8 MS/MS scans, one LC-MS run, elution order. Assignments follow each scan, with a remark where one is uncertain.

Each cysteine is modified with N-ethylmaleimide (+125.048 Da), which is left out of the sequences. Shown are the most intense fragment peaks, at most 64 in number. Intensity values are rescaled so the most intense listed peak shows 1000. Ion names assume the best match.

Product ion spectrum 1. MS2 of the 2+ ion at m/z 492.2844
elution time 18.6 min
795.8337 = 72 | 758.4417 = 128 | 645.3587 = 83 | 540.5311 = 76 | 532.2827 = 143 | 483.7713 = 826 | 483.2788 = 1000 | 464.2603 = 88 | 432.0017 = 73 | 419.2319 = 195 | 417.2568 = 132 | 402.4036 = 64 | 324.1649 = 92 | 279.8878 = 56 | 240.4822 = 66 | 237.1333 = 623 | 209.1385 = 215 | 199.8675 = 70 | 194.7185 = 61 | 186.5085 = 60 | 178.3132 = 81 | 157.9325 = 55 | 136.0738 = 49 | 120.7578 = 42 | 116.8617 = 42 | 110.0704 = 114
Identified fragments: precursor-H2O 2+ 483.2788 | precursor-NH3 2+ 483.7713 | b7 2+ 419.2319 | y4 532.2827 | y3 417.2568 | y6 758.4417 | y5 645.3587
Sequence: QPLIDNRK
Confidence: 90%
PTMs: none
Cleavages seen: 5 of 7

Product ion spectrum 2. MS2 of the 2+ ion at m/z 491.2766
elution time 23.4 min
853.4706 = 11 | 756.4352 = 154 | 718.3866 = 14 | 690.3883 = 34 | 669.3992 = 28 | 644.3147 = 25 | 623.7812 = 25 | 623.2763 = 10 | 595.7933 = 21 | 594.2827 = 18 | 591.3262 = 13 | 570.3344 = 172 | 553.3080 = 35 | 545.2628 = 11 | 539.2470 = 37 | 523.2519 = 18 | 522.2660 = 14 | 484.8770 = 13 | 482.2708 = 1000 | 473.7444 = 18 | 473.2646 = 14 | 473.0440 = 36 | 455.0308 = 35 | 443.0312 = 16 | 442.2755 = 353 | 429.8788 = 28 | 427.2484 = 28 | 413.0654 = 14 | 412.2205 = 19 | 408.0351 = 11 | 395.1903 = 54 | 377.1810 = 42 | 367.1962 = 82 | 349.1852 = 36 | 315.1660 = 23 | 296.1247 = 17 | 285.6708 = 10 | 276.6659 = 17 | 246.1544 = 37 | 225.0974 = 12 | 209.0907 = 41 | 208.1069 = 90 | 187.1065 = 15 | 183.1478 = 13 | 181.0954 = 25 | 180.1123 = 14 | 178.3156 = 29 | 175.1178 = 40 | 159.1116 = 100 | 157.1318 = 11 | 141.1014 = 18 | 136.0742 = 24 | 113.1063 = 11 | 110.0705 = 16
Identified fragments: precursor-H2O 2+ 482.2708 | y4 442.2755 | y5 570.3344 | y7 756.4352 | internal SV-CO 159.1116 | b2-H2O 208.1069 | b4-NH3 395.1903 | b2-NH3 209.0907 | y1 175.1178 | y2 246.1544 | y5-NH3 553.3080 | y6 669.3992 | y8 2+ 427.2484 | internal SVQ 315.1660 | b4 412.2205 | b5-NH3 523.2519 | b3-NH3 296.1247 | internal SV 187.1065 | b5-H2O 522.2660 | b7-H2O 718.3866 | y5 2+ 285.6708
Sequence: QPSVQPVAR
Confidence: 95%
PTMs: none
Cleavages seen: 7 of 8
Species: Rhodotorula toruloides

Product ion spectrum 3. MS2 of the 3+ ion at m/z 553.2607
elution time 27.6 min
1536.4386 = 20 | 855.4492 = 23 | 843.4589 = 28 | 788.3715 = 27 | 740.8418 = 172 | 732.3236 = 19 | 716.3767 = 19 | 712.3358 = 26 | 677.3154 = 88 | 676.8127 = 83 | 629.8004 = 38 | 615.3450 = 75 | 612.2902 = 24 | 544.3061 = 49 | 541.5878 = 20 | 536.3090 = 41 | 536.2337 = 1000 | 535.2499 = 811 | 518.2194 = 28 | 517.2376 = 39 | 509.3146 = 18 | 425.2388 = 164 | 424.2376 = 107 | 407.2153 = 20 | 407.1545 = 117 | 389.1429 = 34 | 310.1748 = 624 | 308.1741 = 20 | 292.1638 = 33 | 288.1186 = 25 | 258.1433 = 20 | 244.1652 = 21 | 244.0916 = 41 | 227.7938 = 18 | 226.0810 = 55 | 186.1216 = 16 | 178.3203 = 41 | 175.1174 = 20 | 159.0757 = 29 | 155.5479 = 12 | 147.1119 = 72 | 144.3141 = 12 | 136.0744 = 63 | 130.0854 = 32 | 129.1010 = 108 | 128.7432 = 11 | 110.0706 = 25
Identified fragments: no assignments
Sequence: unidentified

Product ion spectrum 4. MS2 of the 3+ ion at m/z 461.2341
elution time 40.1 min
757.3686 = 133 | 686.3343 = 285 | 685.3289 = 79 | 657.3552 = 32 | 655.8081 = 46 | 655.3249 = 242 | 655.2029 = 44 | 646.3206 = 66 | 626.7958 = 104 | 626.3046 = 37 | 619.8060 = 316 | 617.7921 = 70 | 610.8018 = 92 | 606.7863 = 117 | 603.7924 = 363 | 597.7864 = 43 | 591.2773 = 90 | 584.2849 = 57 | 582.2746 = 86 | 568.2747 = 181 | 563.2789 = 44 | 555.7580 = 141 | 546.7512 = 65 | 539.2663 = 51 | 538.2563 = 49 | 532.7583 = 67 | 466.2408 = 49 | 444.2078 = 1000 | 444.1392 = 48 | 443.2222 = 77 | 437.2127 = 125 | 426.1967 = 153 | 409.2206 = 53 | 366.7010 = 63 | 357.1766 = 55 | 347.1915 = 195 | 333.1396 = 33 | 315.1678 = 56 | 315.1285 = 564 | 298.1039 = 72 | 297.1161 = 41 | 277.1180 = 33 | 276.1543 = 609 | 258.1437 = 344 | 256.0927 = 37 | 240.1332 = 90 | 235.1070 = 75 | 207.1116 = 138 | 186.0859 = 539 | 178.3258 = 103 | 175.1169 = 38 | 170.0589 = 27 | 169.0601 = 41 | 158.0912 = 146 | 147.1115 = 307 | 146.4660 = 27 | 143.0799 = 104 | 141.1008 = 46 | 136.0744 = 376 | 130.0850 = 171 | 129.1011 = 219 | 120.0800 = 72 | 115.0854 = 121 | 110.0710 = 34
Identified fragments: no assignments
Sequence: unknown

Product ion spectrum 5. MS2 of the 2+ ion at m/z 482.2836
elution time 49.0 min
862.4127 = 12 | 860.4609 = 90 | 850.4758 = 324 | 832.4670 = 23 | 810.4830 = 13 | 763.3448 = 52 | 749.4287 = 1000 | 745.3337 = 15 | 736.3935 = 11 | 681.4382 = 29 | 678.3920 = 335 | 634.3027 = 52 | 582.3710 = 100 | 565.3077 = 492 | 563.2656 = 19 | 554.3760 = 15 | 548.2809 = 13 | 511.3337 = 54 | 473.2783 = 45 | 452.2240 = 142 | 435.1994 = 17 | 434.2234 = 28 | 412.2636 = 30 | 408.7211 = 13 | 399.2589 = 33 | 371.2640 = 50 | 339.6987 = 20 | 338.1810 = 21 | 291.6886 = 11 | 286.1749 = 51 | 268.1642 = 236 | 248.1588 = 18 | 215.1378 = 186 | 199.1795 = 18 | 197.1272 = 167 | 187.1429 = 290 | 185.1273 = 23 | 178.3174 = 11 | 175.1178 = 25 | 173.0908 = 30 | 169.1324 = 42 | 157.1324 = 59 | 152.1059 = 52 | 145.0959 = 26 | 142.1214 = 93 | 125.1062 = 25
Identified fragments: y6 749.4287 | y4 565.3077 | y5 678.3920 | y7 850.4758 | a2 187.1429 | b3-H2O 268.1642 | b2 215.1378 | b2-H2O 197.1272 | y3 452.2240 | internal AI-CO 157.1324 | b3 286.1749 | a4 371.2640 | precursor-H2O 2+ 473.2783 | b4 399.2589 | internal TA 173.0908 | internal TA-CO 145.0959 | y1 175.1178 | internal AI 185.1273 | y7-H2O 832.4670 | y2 338.1810 | y5 2+ 339.6987 | y3-NH3 435.1994 | y4-NH3 548.2809
Sequence: LTAIINYR
Confidence: 99%
PTMs: none
Cleavages seen: 7 of 7
Species: Rhodotorula toruloides
Probably mixed in: RAAIVAVEAEGETK/3 at m/z 481.93, with y2 248.1588 | b4 412.2636 | y4 434.2234 | b5 511.3337 | y5 563.2656 | b6 582.3710 | y6 634.3027 | b7 681.4382 | y7 763.3448 | b8 810.4830 | y8 862.4127

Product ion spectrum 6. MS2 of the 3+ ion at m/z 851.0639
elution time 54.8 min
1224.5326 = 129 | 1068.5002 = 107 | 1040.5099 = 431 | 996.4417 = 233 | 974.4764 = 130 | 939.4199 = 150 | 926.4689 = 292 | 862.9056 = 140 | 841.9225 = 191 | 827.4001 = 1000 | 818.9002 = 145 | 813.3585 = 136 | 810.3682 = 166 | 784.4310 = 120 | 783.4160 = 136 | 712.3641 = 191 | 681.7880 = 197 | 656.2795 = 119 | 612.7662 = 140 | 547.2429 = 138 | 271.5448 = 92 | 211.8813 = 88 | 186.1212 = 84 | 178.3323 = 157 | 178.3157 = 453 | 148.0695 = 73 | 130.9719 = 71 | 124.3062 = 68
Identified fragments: no assignments
Sequence: unidentified

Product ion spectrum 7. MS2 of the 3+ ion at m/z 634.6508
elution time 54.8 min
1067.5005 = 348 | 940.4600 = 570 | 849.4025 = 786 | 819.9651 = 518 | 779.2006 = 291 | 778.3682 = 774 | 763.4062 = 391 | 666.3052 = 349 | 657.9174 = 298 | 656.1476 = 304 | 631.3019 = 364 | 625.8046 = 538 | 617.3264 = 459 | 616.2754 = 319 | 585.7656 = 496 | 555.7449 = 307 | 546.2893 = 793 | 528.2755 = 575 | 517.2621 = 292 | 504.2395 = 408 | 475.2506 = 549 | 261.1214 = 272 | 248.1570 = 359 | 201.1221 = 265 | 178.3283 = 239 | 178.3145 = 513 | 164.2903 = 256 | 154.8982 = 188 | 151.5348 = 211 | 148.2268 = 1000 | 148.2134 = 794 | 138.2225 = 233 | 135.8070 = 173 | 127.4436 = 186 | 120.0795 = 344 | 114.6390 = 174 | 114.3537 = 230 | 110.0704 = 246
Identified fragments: no assignments
Sequence: unassigned

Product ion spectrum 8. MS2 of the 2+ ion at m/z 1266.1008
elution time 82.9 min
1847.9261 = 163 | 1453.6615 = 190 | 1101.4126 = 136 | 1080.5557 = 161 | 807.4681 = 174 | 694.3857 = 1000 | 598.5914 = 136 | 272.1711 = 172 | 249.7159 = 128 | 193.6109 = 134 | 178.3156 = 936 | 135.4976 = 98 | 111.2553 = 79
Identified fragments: y6 694.3857 | y13 1453.6615 | y7 807.4681 | y2 272.1711 | y10 1080.5557
Sequence: VYEQMLNSIEDETGDLPPDLPR
Confidence: 60%

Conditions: Species listed for the study: Yarrowia lipolytica and Rhodotorula toruloides. Experimental condition: strain: IFO0880; material: cells; method: label-free data-dependent acquisition, Orbitrap Fusion Lumos. Proteins were digested with trypsin. Which fragmentation method? HCD.